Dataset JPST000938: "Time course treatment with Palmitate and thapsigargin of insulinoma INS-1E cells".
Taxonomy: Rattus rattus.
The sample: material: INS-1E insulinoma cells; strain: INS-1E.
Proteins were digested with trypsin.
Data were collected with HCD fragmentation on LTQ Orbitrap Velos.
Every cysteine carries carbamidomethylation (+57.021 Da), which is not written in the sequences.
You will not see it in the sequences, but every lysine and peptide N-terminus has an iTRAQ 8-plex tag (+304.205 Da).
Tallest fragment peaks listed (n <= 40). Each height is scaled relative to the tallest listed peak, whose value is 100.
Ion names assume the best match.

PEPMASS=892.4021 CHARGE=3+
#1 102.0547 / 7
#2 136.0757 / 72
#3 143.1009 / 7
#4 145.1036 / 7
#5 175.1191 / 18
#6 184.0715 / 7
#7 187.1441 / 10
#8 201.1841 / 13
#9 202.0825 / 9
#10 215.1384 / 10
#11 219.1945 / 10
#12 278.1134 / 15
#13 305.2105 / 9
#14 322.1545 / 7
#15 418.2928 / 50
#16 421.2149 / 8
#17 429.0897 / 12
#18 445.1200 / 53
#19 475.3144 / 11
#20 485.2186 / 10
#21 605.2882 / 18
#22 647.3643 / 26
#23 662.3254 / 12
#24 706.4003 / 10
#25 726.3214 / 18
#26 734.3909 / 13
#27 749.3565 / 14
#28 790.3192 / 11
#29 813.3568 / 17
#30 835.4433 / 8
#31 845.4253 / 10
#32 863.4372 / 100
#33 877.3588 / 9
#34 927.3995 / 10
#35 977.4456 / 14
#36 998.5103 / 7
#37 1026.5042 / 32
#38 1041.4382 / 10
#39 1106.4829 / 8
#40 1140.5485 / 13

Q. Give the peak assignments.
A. 175.1191: y1 +R; 322.1545: y2 +M(ox); 485.2186: y3 +Y; 790.3192: y6 +GTM(ox); 877.3588: y7 +S; 418.2928: b1 +L; 475.3144: b2 +G; 647.3643: b4 +GD; 734.3909: b5 +S; 863.4372: b6 +E; 1026.5042: b7 +Y; 1140.5485: b8 +N; 421.2149: y3-CH4SO; 726.3214: y6-CH4SO; 813.3568: y7-CH4SO; 927.3995: y8-CH4SO; 1041.4382: y9-CH4SO; 845.4253: b6-H2O; 706.4003: a5; 835.4433: a6; 998.5103: a7; 184.0715: internal NS-H2O; 187.1441: internal TL-CO; 202.0825: internal NS; 215.1384: internal TL; 278.1134: internal YN; 102.0547: imm E; 136.0757: imm Y; 305.2105: whole tag

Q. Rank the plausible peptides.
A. LGGDSEYNSTLENNSGTM(ox)YM(ox)R (confident, 99%)

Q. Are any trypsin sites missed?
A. No, none.

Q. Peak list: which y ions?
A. y1, y2, y3, y6 and y7.